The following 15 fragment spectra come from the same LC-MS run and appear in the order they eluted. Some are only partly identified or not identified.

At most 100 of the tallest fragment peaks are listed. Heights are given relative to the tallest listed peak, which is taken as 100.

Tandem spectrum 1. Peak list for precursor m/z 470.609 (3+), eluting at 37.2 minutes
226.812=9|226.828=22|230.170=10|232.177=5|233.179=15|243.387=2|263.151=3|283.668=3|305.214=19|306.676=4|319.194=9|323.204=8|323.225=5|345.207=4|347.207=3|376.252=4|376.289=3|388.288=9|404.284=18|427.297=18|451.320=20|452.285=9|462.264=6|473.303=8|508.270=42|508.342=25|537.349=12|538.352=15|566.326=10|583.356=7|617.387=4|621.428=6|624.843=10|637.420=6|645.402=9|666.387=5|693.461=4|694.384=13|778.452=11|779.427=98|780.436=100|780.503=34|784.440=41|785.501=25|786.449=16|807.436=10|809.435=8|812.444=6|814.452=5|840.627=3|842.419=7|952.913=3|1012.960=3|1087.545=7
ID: (tmtpro)-FNQAHGK(tmtpro)
Match probability: 0.90
Peak labels:
intact tag: 305.214
y3++: 323.204
y1: 451.320
b1: 452.285
y2: 508.342
b2: 566.326
y3: 645.402
a3: 666.387
b3: 694.384

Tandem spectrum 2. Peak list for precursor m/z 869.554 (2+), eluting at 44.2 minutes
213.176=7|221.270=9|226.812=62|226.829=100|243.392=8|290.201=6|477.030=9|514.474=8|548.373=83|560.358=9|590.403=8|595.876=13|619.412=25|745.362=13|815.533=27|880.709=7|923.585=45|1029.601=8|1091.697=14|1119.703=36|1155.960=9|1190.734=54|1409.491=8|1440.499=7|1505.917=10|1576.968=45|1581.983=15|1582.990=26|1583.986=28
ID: (tmtpro)-GK(tmtpro)EPVAPK(tmtpro)
Match probability: 0.80
Peak labels:
y2: 548.373
b5++: 560.358
b6++: 595.876
y3: 619.412
y5: 815.533
b3: 923.585
b5: 1119.703
b6: 1190.734

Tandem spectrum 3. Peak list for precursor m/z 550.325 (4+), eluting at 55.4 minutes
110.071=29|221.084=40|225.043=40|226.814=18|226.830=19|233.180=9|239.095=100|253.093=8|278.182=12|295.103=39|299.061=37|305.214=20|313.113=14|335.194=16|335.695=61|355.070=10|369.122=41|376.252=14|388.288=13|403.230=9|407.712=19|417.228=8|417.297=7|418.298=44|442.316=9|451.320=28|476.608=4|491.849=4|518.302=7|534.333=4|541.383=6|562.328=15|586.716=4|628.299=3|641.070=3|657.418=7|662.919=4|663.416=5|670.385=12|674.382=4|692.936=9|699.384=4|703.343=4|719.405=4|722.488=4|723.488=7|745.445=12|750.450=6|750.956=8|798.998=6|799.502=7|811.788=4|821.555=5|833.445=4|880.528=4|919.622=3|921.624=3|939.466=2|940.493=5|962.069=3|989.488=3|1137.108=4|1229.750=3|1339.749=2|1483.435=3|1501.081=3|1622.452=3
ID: (tmtpro)-AWHDASETIK(tmtpro)K(tmtpro)
Match probability: 0.99
Peak labels:
imm. H: 110.071
intact tag: 305.214
b1: 376.252
b4++: 407.712
y2++: 442.316
y1: 451.320
a2: 534.333
b2: 562.328
y6++: 657.418
y7++: 692.936
b3: 699.384
y8++: 750.450
y8++ 13C: 750.956

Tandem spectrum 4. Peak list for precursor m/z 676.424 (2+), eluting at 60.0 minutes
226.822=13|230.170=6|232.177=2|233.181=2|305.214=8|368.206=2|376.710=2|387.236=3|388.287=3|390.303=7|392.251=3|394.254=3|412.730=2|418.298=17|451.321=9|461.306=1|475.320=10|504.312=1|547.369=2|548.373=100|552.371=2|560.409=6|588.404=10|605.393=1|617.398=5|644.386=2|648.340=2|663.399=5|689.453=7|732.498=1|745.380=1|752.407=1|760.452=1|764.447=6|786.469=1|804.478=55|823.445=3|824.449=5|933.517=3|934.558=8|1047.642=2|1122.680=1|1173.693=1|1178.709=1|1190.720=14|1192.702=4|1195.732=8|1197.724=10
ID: (tmtpro)-LGITDPK(tmtpro)
Match probability: 0.99
Peak labels:
intact tag: 305.214
a1: 390.303
b1: 418.298
y1: 451.321
b2: 475.320
y2: 548.373
a3: 560.409
b3: 588.404
y3: 663.399
b4: 689.453
y4: 764.447
b5-H2O: 786.469
b5: 804.478
y6: 934.558

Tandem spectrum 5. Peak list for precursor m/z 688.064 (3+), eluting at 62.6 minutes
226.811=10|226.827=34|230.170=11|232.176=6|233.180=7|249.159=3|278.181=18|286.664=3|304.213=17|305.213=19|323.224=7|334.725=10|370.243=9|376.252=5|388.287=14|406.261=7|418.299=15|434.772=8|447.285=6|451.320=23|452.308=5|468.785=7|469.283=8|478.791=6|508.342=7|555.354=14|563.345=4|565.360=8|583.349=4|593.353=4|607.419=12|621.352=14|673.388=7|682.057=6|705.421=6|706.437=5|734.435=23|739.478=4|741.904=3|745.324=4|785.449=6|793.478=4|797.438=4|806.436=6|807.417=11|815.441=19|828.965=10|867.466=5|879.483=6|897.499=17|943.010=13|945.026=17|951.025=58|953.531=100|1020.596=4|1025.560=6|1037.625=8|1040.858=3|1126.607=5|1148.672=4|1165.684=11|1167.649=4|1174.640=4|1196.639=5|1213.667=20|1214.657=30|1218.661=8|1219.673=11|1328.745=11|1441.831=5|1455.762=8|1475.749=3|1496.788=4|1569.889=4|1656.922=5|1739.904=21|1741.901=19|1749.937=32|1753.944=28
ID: (tmtpro)-TSQLYQTLTDRK(tmtpro)
Match probability: 0.99
Peak labels:
y2++: 304.213
intact tag: 305.213
b1: 406.261
y1: 451.320
y7++: 583.349
a3: 593.353
y2: 607.419
b3: 621.352
parent-H2O+++: 682.057
y3-NH3: 705.421
a4: 706.437
b4: 734.435
y10++: 785.449
b11++: 806.436
y11++: 828.965
b5-H2O: 879.483
b5: 897.499
y6-NH3: 1020.596
b6: 1025.560
y6: 1037.625
b7: 1126.607
y7: 1165.684
y8: 1328.745
y9: 1441.831
b10: 1455.762
y10: 1569.889
y11: 1656.922

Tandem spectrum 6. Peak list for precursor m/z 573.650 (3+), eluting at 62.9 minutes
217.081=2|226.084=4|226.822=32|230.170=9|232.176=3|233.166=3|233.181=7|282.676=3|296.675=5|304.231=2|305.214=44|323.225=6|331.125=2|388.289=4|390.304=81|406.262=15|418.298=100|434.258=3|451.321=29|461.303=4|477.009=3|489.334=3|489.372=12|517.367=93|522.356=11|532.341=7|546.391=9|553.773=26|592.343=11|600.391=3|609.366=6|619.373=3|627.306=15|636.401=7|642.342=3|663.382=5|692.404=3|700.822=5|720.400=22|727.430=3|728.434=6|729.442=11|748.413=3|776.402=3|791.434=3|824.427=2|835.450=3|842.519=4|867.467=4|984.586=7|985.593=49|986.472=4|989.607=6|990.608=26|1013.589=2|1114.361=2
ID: (tmtpro)-TWQFSENAK(tmtpro)
Match probability: 0.90
Peak labels:
intact tag: 305.214
b1: 406.262
y1: 451.321
y2: 522.356
b2: 592.343
y3-NH3: 619.373
y3: 636.401
a3: 692.404
b3: 720.400
y4-NH3: 748.413
y5-NH3: 835.450
b4: 867.467

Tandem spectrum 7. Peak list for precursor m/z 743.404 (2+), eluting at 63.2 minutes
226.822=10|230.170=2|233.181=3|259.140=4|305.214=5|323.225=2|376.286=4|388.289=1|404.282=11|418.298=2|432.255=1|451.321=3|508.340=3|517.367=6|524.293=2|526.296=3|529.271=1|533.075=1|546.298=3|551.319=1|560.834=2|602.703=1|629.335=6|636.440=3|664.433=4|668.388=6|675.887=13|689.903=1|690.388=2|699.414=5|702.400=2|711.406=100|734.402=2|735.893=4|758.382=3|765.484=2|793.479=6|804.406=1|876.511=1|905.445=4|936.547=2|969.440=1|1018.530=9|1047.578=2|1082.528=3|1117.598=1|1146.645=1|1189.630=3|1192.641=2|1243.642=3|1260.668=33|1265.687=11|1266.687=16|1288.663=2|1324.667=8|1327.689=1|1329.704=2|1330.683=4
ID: (tmtpro)-VLFEM(ox)NGVTR
Match probability: 0.90
Peak labels:
y2-NH3: 259.140
intact tag: 305.214
a1: 376.286
b1: 404.282
y4: 432.255
b2: 517.367
y5-NH3: 529.271
y5: 546.298
y6-CH4SO: 629.335
a3: 636.440
b3: 664.433
parent-CH4SO++: 711.406
parent-H2O++: 734.402
y7-CH4SO: 758.382
a4: 765.484
b4: 793.479
b5-CH4SO: 876.511
y8-CH4SO: 905.445
y8: 969.440
y9-CH4SO: 1018.530
b7-CH4SO: 1047.578
y9: 1082.528
b8-CH4SO: 1146.645
b8-H2O: 1192.641

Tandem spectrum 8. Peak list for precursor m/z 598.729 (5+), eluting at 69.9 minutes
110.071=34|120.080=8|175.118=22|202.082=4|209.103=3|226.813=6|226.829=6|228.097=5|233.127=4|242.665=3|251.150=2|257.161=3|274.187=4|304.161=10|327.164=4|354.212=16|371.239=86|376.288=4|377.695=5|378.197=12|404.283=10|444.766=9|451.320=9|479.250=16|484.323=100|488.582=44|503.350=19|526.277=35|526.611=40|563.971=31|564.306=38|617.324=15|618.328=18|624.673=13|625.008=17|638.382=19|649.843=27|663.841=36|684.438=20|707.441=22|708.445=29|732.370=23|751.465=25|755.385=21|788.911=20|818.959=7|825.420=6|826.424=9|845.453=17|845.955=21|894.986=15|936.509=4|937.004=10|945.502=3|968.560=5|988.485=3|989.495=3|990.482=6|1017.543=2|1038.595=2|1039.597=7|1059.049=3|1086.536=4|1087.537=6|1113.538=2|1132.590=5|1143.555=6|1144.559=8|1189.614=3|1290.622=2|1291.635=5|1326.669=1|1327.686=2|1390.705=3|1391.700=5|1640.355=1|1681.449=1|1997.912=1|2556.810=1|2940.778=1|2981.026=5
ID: (tmtpro)-YGLIHEDGHHLLVTSGTGNSILPVR
Match probability: 0.99
Peak labels:
imm. H: 110.071
y1: 175.118
NS internal: 202.082
y4++: 242.665
IH internal: 251.150
y2-NH3: 257.161
y2: 274.187
y3-NH3: 354.212
y3: 371.239
b5++: 444.766
y4: 484.323
b10+++: 488.582
b11+++: 526.277
b11+++ 13C: 526.611
b12+++: 563.971
b12+++ 13C: 564.306
b3: 638.382
b9++: 663.841
y6: 684.438
b10++: 732.370
b4: 751.465
b11++: 788.911
b12++: 845.453
b12++ 13C: 845.955
b13++: 894.986
b14-H2O++: 936.509
b14++: 945.502
b16++: 1017.543
b17-H2O++: 1059.049
b7: 1132.590
b8: 1189.614
b9: 1326.669
Looks chimeric with: (tmtpro)-VVFGPYAHALEER [z=3] - y2 304.161, b2 503.350, y5 617.324, b4 707.441, y7 825.420, y8 988.485, b7 1038.595

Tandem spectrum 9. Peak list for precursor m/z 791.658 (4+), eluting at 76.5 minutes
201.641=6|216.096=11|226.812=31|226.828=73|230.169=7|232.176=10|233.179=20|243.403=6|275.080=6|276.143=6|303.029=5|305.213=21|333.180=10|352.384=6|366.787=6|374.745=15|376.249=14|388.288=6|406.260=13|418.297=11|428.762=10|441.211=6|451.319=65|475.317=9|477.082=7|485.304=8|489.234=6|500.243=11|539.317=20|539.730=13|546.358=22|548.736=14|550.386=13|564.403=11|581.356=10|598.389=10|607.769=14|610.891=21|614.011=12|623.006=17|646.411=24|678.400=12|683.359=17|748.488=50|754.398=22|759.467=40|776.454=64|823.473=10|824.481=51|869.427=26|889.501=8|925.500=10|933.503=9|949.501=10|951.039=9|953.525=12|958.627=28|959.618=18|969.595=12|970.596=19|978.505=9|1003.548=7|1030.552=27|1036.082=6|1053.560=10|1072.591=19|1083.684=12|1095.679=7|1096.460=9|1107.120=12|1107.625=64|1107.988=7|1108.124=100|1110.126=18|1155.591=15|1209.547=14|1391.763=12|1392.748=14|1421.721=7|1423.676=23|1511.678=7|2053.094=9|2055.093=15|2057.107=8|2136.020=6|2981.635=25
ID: (tmtpro)-SFSGADC(cam)NATNNEPIWHPIPSIK(tmtpro)
Match probability: 0.90
Peak labels:
intact tag: 305.213
y4++: 374.745
y1: 451.319
b2: 539.317
y2: 564.403
b4: 683.359
y4: 748.488
b5: 754.398
b6: 869.427
y6: 958.627
y7: 1095.679

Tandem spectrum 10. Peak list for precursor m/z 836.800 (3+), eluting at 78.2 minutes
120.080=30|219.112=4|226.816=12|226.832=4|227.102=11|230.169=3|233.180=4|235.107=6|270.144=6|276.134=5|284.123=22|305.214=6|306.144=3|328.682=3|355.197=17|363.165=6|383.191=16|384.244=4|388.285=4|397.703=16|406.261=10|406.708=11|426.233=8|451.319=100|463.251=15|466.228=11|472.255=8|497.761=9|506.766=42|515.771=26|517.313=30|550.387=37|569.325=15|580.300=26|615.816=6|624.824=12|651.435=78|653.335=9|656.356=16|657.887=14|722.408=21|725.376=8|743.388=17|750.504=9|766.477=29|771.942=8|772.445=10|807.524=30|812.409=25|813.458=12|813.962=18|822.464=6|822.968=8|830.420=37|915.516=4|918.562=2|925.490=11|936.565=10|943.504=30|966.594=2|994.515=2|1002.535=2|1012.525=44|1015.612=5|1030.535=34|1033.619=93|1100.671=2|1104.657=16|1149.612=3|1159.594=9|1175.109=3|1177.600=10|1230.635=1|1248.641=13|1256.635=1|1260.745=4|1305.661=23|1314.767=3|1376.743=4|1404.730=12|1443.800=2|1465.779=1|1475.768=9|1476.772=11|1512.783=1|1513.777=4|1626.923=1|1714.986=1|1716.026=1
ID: (tmtpro)-TYSSSLSFAGVAPEGVTVK(tmtpro)
Match probability: 0.99
Peak labels:
imm. F: 120.080
FA internal: 219.112
PE internal: 227.102
SF internal: 235.107
FAG internal: 276.134
PEG internal: 284.123
intact tag: 305.214
SFA internal: 306.144
SFAG internal: 363.165
PEGV internal: 383.191
b1: 406.261
y1: 451.319
y7++: 517.313
y2: 550.387
b2: 569.325
y3: 651.435
b3: 656.356
y11-NH3++: 657.887
b4-H2O: 725.376
b4: 743.388
y4: 750.504
y5: 807.524
b5-H2O: 812.409
b5: 830.420
y6-H2O: 918.562
b6-H2O: 925.490
y6: 936.565
b6: 943.504
a7: 1002.535
b7-H2O: 1012.525
y7-H2O: 1015.612
b7: 1030.535
y7: 1033.619
y8: 1104.657
a8: 1149.612
b8-H2O: 1159.594
b8: 1177.600
b9-H2O: 1230.635
b9: 1248.641
y10: 1260.745
b10: 1305.661
y11-NH3: 1314.767
a11: 1376.743
b11: 1404.730
b12: 1475.768
b12 13C: 1476.772

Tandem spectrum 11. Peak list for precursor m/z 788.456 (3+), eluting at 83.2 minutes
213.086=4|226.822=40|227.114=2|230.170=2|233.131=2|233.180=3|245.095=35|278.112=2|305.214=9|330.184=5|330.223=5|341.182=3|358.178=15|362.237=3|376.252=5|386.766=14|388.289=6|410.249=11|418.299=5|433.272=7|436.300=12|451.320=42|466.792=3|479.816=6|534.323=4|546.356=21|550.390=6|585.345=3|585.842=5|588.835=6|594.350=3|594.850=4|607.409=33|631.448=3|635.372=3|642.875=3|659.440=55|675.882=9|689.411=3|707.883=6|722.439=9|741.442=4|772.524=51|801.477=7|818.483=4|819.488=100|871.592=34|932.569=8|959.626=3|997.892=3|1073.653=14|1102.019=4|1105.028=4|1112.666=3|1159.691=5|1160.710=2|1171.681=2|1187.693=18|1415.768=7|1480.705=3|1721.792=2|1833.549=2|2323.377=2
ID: (tmtpro)-GALLLVSDNPM(ox)IPDGVK(tmtpro)
Match probability: 0.99
Peak labels:
PD internal: 213.086
PM(ox) internal: 245.095
intact tag: 305.214
PM(ox)I internal: 358.178
b1: 362.237
y5++: 410.249
b2: 433.272
y1: 451.320
y6++: 466.792
b3: 546.356
y2: 550.390
y8++: 588.835
y3: 607.409
a4: 631.448
b4: 659.440
y4: 722.439
b5: 772.524
y5-H2O: 801.477
y5: 819.488
b6: 871.592
y6: 932.569
b8: 1073.653
y8-CH4SO: 1112.666
b9: 1187.693

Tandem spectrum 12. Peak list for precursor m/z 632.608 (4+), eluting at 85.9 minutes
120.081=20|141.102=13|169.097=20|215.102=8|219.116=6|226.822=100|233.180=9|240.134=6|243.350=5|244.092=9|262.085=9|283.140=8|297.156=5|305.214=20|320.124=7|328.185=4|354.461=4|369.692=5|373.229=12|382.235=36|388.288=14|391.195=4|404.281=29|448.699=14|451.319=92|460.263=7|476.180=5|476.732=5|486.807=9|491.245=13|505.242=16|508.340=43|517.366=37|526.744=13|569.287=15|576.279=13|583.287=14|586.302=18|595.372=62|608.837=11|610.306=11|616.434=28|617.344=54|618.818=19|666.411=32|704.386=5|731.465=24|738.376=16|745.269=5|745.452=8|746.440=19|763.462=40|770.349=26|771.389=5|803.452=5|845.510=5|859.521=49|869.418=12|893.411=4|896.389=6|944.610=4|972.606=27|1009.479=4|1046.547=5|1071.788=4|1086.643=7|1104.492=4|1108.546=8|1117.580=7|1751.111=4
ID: (tmtpro)-VIVDQINM(ox)VDGFLPASGK(tmtpro)
Match probability: 0.99
Peak labels:
imm. F: 120.081
PA-CO internal: 141.102
PA internal: 169.097
VD internal: 215.102
DQ internal: 244.092
NM(ox) internal: 262.085
intact tag: 305.214
DGF internal: 320.124
IVD internal: 328.185
y5-H2O++: 373.229
y5++: 382.235
b1: 404.281
y1: 451.319
NM(ox)VD internal: 476.180
y2: 508.340
b2: 517.366
y3: 595.372
b3: 616.434
y4: 666.411
b4: 731.465
y5-H2O: 745.452
y5-NH3: 746.440
y5: 763.462
b5: 859.521
a6: 944.610
b6: 972.606
b7: 1086.643

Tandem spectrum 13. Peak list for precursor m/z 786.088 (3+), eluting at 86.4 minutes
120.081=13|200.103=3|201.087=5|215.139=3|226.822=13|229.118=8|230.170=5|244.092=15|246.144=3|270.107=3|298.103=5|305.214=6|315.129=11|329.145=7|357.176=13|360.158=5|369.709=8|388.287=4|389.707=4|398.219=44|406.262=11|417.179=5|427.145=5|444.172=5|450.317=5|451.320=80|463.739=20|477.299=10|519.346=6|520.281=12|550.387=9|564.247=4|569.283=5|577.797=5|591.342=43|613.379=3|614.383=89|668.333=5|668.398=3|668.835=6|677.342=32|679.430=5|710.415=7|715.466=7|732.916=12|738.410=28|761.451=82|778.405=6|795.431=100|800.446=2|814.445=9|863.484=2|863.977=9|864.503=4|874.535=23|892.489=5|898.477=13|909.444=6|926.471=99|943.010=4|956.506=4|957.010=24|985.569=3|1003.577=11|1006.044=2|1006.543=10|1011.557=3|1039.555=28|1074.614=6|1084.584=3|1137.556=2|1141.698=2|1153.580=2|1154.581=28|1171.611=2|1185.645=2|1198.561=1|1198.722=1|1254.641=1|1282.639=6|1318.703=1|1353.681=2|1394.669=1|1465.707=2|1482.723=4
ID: (tmtpro)-TANFGMLDQAEIFYK(tmtpro)
Match probability: 0.99
Peak labels:
imm. F: 120.081
QA internal: 200.103
AE internal: 201.087
LD internal: 229.118
DQ internal: 244.092
intact tag: 305.214
DQA internal: 315.129
QAE internal: 329.145
LDQ internal: 357.176
MLD internal: 360.158
b1: 406.262
GMLD internal: 417.179
DQAE internal: 444.172
y1: 451.320
b2: 477.299
b3: 591.342
y2: 614.383
a4: 710.415
b4: 738.410
y3: 761.451
b5-NH3: 778.405
b5: 795.431
y4: 874.535
a6: 898.477
b6-NH3: 909.444
b6: 926.471
y5-H2O: 985.569
y5: 1003.577
a7: 1011.557
b7: 1039.555
y6: 1074.614
b8-NH3: 1137.556
b8: 1154.581
y7-NH3: 1185.645
a9: 1254.641
b9: 1282.639
b10: 1353.681
b11: 1482.723

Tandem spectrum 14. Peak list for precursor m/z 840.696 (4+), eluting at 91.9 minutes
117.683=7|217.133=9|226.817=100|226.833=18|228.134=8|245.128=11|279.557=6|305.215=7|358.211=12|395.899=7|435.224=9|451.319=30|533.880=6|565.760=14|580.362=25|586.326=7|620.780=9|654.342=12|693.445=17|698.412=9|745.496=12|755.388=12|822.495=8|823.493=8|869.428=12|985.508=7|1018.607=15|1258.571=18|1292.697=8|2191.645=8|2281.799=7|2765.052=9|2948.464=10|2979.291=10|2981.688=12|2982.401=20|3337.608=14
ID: (tmtpro)-YDATGGM(ox)GGQPFILNIISADPVELEK(tmtpro)
Match probability: 0.90
Peak labels:
intact tag: 305.215
PFI internal: 358.211
y1: 451.319
y2: 580.362
b3: 654.342
y3: 693.445
b4: 755.388
y4: 822.495
b6: 869.428
y6: 1018.607
b10: 1258.571

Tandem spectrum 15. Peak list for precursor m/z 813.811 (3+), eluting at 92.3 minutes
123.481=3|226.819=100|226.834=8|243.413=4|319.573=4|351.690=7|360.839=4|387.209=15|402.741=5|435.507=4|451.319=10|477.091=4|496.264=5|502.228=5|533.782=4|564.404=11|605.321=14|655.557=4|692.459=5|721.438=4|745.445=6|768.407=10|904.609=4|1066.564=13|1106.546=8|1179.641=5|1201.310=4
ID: (tmtpro)-TITTTDELLNEVIQLK(tmtpro)
Match probability: 0.90
Peak labels:
y1: 451.319
y2: 564.404
y3: 692.459
b4: 721.438
y5: 904.609
b7: 1066.564
b8: 1179.641

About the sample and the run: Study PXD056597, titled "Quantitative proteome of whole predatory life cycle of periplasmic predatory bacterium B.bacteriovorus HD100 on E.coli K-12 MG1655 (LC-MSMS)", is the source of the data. Sample organism: Bdellovibrio bacteriovorus HD100. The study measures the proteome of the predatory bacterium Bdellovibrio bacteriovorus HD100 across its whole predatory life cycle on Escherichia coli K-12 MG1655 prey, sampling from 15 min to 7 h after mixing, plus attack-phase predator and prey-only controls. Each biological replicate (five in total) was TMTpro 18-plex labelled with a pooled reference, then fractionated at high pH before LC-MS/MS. Recorded for this sample: strain: HD100 and K-12 MG1655; material: cell pellet; genotype: wild type; medium: Ca/HEPES buffer. The protease used was trypsin. The instrument was Orbitrap Fusion Lumos.